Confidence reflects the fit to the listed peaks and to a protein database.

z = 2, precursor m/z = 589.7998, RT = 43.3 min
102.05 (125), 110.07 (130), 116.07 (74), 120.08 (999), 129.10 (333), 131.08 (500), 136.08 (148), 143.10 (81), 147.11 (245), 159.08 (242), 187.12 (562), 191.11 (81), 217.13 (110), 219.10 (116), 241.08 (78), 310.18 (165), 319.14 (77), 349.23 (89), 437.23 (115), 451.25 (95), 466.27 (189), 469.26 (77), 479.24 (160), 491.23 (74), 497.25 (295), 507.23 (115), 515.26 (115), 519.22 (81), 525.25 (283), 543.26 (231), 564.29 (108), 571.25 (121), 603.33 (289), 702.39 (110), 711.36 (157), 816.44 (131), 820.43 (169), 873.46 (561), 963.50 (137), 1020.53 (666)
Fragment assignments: 147.11 y1 +K; 310.18 y2 +Y; 466.27 y4 +GV; 603.33 y5 +H; 702.39 y6 +V; 816.44 y7 +N; 873.46 y8 +G; 437.23 y8^2+; 1020.53 y9 +F; 159.08 b2 +SA; 131.08 a2; 319.14 internal-FGN; 110.07 immonium H; 120.08 immonium F; 136.08 immonium Y
Candidate sequences:
* SAFGNVHGVYK, secure, 99%
PTMs: none
Theoretical neutral mass: 1177.5880 Da
Mass error: -2.5 ppm
Intensity explained: 54%
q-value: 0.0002
Peptide ends: one end was not made by the enzyme
Order taken from the database: S1-A2, G8-V9

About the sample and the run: The digest was prepared with trypsin.